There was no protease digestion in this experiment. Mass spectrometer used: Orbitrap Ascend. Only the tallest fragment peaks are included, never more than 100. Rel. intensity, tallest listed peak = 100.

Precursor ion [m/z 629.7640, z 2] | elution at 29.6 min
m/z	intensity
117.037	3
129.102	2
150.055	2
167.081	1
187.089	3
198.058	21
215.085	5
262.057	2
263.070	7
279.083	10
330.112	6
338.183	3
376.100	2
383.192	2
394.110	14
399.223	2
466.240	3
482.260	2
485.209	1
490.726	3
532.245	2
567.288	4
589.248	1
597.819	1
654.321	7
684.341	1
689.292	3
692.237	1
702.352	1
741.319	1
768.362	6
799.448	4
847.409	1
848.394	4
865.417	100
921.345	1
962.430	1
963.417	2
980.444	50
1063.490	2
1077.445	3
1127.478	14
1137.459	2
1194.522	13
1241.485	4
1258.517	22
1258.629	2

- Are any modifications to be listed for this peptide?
  Yes, specifically oxidation on M2.

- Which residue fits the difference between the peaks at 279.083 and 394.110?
  That is a gap of 115.027, so it matches aspartate (D) (residue mass 115.027).

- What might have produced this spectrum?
  MM(+15.99)DPNSTQRY (confidence 0.95)

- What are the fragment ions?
  215.085 b2-CH4SO; 263.070 internal M(+15.99)D; 279.083 b2; 330.112 b3-CH4SO; 338.183 y2; 376.100 b3-H2O; 394.110 b3; 466.240 y3; 490.726 y8++; 567.288 y4; 654.321 y5; 684.341 internal PNSTQR; 692.237 b6; 768.362 y6; 847.409 y7-H2O; 848.394 y7-NH3; 865.417 y7; 921.345 b8; 962.430 y8-H2O; 963.417 y8-NH3; 980.444 y8; 1077.445 b9; 1127.478 y9; 1258.517 precursor